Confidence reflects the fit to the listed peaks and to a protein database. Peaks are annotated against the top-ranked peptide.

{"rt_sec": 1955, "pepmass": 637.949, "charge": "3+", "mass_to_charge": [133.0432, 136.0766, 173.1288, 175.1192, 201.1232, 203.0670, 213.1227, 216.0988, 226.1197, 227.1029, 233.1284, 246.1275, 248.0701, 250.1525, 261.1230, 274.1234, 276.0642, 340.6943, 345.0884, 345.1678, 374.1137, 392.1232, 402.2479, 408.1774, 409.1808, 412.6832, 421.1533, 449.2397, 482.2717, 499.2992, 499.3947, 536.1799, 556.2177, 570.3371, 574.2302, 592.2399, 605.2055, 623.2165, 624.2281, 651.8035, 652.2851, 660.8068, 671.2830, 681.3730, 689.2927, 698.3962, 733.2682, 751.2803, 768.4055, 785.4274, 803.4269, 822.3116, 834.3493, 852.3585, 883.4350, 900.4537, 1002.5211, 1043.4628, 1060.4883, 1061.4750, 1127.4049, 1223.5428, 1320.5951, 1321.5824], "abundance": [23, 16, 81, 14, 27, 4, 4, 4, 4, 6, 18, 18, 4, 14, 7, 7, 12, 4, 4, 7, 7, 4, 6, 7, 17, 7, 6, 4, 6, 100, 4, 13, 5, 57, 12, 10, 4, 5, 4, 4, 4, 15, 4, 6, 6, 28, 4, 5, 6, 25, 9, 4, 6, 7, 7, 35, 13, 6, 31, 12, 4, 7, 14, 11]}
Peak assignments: {"y1": 175.1192, "y3": 402.2479, "y4": 499.2992, "y4++": 250.1525, "y5": 570.3371, "y6": 698.3962, "y7": 785.4274, "y8": 900.4537, "y9": 1060.4883, "y10": 1223.5428, "y11": 1320.5951, "y11++": 660.8068, "b2": 201.1232, "b6": 592.2399, "b7": 689.2927, "b8": 852.3585, "b10": 1127.4049, "y4-NH3": 482.2717, "y6-NH3": 681.3730, "y7-NH3": 768.4055, "y8-NH3": 883.4350, "y9-NH3": 1043.4628, "y11-H2O++": 651.8035, "y11-NH3++": 652.2851, "b6-H2O": 574.2302, "b7-H2O": 671.2830, "b8-H2O": 834.3493, "a2": 173.1288, "DS internal": 203.0670, "SQ internal": 216.0988, "PQ internal": 226.1197, "PY-CO internal": 233.1284, "SC(+57.02) internal": 248.0701, "PY internal": 261.1230, "C(+57.02)D internal": 276.0642, "GSSC(+57.02) internal": 392.1232, "C(+57.02)PY internal": 421.1533, "PYC(+57.02)D internal": 536.1799, "PYC(+57.02)DS internal": 623.2165, "imm C(cam)": 133.0432, "imm Y": 136.0766}
Candidate sequences:
  TVGSSC(+57.02)PYC(+57.02)DSQAPQVR (very strong)
Modified residues: carbamidomethylation on C6 and carbamidomethylation on C9
Molecular formula: C77H122N24O29S2
Calculated mass: 1910.8251 Da
Cleavages seen: 11 of 16
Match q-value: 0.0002
Source protein: Glucoamylase (glaA, P36914)
Residues: 231-247
Species: Aspergillus oryzae
Observed mass: 1910.825 Da
Residues the ladder does not order: T1-V2, G3-C6, Q15-V16

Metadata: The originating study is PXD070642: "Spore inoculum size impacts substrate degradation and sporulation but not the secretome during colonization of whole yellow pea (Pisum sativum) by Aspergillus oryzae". Species in the dataset: Lathyrus oleraceus and Aspergillus oryzae RIB40. Sample details: material: aqueous extract of colonized pea; time: 7 days; medium: whole yellow pea (solid-state fermentation). Proteolytic enzyme: trypsin. Recorded on Orbitrap Exploris 480.